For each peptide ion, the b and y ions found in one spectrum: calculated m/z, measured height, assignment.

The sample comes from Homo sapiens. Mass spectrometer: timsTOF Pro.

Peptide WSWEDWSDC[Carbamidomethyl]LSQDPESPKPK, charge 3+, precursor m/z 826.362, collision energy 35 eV
556.35 37 y5
704.27 47 b5
782.44 75 y7
794.37 59 y14(2+)
887.41 38 y15(2+)
890.35 51 b6
897.47 42 y8
944.92 63 y16(2+)
1009.44 97 y17(2+)
1025.53 71 y9
1092.41 36 b8
1102.48 73 y18(2+)
1112.56 53 y10
1146.00 100 y19(2+)
1165.99 99 b19(2+)
1225.64 43 y11

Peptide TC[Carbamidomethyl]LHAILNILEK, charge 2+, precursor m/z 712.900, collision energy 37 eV
262.09 80 b2
375.17 88 b3
512.23 86 b4
583.27 38 b5
696.35 35 b6
729.45 47 y6
809.43 49 b7
842.53 42 y7
913.57 100 y8
923.48 73 b8
1036.56 6 b9
1149.64 38 b10

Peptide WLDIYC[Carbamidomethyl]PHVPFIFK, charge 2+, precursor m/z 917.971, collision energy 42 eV
300.17 100 b2
415.20 77 b3
528.28 58 b4
651.39 88 y5
691.34 70 b5
750.45 32 y6
851.38 49 b6
887.51 55 y7
984.57 32 y8
1085.49 42 b8
1144.60 34 y9
1428.68 13 b11
1535.77 13 y12

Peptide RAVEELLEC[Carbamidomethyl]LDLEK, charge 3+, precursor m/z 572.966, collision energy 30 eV
504.27 41 y4
585.30 100 b5
617.35 33 y5
698.38 38 b6
777.38 28 y6
811.47 59 b7
906.42 64 y7
1019.51 41 y8
1132.59 39 y9